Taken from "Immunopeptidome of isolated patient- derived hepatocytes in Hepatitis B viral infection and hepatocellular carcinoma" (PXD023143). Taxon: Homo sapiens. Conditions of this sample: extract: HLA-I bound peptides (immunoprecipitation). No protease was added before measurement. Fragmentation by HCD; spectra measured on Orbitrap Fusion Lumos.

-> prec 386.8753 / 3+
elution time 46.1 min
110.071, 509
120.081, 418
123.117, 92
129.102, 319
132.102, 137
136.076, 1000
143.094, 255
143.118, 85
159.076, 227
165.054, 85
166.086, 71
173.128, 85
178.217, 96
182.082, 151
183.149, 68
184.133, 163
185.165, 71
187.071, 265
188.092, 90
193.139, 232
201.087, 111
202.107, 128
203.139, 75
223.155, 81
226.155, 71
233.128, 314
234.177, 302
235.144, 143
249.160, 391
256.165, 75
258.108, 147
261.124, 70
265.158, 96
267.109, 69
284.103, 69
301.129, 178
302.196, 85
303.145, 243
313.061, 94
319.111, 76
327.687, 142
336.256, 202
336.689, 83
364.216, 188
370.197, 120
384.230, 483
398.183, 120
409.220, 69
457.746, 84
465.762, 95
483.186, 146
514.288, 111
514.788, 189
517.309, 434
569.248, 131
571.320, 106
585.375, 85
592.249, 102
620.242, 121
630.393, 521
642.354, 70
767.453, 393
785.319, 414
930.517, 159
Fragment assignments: 132.102 -> y1 +I | 517.309 -> y4 +QRT | 630.393 -> y5 +I | 767.453 -> y6 +H | 384.230 -> y6^2 | 930.517 -> y7 +Y | 465.762 -> y7^2 | 514.288 -> y8^2 +P | 398.183 -> PYH internal | 110.071 -> imm(H) | 136.076 -> imm(Y)
Plausible peptides: {"MPYHIQRTI": "confident"}
Formula: C52H83N15O13S
Error: +2.2 ppm
Matched intensity: 34%
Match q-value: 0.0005
Source protein: Cysteinyl leukotriene receptor 1 (CYSLTR1, Q9Y271)
Observed mass: 1157.604 Da
Residues whose order the peaks leave open: Q6-T8